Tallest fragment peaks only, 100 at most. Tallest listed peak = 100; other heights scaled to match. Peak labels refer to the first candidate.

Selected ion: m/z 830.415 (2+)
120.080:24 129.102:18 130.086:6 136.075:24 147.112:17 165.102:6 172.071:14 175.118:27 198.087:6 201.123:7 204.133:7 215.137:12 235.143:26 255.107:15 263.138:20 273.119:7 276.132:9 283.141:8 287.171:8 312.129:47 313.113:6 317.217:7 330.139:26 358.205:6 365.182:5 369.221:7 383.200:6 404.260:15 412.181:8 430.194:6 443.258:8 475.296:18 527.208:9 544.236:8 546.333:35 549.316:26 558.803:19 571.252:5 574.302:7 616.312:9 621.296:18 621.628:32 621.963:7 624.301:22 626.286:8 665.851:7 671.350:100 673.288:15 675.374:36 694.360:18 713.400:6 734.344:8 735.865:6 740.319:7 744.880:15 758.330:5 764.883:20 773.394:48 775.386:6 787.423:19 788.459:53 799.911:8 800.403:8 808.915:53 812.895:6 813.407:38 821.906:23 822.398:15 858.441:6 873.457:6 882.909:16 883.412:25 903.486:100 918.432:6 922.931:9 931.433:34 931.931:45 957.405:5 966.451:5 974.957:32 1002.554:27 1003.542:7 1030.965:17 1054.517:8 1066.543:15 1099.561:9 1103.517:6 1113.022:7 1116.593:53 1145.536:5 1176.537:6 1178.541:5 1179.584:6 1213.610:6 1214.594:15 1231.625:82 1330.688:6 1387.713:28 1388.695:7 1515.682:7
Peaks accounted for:
147.112	y1 +K
404.260	y3 +TR
475.296	y4 +A
546.333	y5 +A
675.374	y6 +E
788.459	y7 +L
903.486	y8 +D
1002.554	y9 +V
1116.593	y10 +N
558.803	y10^2
1231.625	y11 +D
616.312	y11^2
1330.688	y12 +V
665.851	y12^2
1387.713	y13 +G
694.360	y13^2
744.880	y14^2 +T
773.394	y15^2 +G
172.071	b2 +[Carbamyl]-AG
273.119	b3 +T
330.139	b4 +G
544.236	b6 +VD
129.102	y1-H2O
130.086	y1-NH3
1099.561	y10-NH3
1213.610	y11-H2O
1214.594	y11-NH3
764.883	y15-NH3^2
255.107	b3-H2O
312.129	b4-H2O
740.319	b8-NH3
821.906	precursor-NH3^2
First choice: [Carbamyl]-AGTGVDNVDLEAATRK
P(correct): 99%
Calculated mass: 1658.8224 Da
Intensity explained: 46%
Backbone bonds with an ion: 14 of 15
Neutral mass: 1658.815 Da

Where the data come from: Derived from Homo sapiens. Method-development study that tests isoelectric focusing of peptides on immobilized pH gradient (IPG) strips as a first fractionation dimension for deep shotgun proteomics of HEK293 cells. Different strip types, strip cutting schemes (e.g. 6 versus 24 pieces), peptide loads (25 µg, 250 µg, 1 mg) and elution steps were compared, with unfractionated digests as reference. Recorded for this sample: run type: fraction series; strain: HEK293; material: cells; dose: 1 mg peptide; fraction: 01. The proteins were cleaved with trypsin. Which fragmentation method? HCD.